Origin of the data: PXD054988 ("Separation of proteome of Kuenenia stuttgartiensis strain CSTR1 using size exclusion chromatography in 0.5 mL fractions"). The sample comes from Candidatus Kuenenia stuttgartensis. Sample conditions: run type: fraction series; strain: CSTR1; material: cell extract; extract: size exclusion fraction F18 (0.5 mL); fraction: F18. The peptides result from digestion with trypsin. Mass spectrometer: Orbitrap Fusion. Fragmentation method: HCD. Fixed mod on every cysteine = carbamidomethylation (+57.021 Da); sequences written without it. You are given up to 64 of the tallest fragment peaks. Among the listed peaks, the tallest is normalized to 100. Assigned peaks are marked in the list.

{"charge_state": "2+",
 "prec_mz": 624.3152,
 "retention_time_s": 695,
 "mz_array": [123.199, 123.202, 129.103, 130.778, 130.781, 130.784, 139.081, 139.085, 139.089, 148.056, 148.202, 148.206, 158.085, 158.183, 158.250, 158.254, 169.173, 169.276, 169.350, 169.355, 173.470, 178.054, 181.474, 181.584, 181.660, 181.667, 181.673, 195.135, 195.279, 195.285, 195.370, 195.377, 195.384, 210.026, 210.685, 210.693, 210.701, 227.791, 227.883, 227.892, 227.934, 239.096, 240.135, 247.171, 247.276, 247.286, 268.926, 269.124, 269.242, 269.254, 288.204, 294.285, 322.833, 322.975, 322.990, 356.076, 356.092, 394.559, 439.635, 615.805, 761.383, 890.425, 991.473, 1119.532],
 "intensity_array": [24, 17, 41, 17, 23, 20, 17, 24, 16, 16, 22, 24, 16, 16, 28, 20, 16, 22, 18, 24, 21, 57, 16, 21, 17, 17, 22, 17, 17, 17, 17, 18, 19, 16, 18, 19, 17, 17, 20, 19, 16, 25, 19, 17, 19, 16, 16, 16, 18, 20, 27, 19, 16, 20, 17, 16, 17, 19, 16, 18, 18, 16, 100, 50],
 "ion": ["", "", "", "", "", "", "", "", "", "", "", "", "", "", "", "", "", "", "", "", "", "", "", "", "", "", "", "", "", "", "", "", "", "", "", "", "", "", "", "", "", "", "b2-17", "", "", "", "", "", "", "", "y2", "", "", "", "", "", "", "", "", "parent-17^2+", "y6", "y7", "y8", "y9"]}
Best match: KQTEENTEIR
Conf.: 99%
Competing matches: n/a
Molecular formula: C50H86N16O21; Monoisotopic mass: 1246.6153 Da; Mass error: +0.4 ppm; Share of listed intensity explained: 18%; Bond coverage: 5 of 9; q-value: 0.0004; Neutral mass: 1246.616 Da; Order taken from the database: E5-E8, I9-R10